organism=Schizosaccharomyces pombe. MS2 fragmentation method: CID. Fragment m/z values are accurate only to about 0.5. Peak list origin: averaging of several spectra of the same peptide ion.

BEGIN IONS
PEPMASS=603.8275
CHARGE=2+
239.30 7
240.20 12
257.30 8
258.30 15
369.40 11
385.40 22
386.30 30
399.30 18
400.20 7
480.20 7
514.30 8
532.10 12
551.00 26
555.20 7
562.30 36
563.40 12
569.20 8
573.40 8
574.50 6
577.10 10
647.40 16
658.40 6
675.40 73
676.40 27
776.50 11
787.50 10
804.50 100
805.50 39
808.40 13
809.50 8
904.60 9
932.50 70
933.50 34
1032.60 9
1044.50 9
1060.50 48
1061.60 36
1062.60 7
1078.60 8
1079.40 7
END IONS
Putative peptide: RIEYLEQQK - 99%
Elemental formula: C53H87N15O17
Calculated mass: 1205.6404 Da
Organism: Schizosaccharomyces pombe
Assigned peaks: y2-H2O 257.30, b3 399.30, b3 13C 400.20, y4-H2O 514.30, b4 562.30, b4 13C 563.40, a5 647.40, b5-NH3 658.40, b5 675.40, b5 13C 676.40, b6-NH3 787.50, b6 804.50, b6 13C 805.50, y6 808.40, y6 13C 809.50, b7 932.50, b7 13C 933.50, a8 or y8-H2O 1032.60, b8 1060.50, b8 13C 1061.60